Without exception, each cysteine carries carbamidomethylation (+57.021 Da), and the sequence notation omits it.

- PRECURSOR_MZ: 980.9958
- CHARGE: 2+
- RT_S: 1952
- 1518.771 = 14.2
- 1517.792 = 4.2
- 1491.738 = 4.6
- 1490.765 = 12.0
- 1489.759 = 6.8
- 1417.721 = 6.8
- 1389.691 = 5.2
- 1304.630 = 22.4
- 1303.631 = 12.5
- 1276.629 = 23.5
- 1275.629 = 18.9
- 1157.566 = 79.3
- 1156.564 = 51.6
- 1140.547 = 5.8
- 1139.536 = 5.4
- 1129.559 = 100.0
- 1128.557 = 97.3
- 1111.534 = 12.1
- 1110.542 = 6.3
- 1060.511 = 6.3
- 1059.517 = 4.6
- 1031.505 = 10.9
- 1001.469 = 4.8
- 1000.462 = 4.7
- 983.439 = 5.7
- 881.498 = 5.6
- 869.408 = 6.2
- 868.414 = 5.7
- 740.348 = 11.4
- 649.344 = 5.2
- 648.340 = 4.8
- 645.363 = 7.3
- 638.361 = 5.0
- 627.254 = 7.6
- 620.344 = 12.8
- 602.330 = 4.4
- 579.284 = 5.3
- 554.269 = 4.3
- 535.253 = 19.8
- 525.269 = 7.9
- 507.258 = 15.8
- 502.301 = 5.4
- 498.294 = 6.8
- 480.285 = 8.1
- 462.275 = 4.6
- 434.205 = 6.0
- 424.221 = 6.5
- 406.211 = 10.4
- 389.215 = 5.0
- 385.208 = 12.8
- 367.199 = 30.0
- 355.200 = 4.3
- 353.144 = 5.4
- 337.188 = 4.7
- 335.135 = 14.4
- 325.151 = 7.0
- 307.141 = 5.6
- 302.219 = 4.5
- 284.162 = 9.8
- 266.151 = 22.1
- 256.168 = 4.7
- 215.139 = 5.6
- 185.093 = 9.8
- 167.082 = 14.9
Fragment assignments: 266.15: int PSV-H2O, 284.16: int PSV, 385.21: int TPSV, 389.22: y4, 498.29: int PSVTL, 502.30: y5, 645.36: int PSVTLF, 1031.51: y10, 1110.54: y11-H2O, 1111.53: y11-NH3, 1128.56: y11, 1129.56: y11 13C, 1275.63: y12, 1276.63: y12 13C, 1489.76: y14, 1490.77: y14 13C
Ranking: {"STPSVTLFPPSSEELGANK": "80%", "STPVSTLFPPSSEELGANK": "10%"}
The peaks leave doubt about the order of one residue pair.
Observed mass: 1959.977 Da

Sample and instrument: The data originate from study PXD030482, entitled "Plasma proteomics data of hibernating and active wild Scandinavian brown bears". This sample is of Ursus arctos arctos origin. EDTA plasma denatured with deoxycholate, reduced, alkylated, 50K MWCO filtration, permeate trypsin digested, StageTip desalted; nanoLC (C18, 60 min gradient) Q Exactive HF, data-dependent top-20 HCD, positive mode. Recorded for this sample: material: blood plasma (EDTA); extract: 50K MWCO filter permeate. Digestion protease: trypsin. The mass spectrometer used was Q Exactive HF, with HCD as the fragmentation method.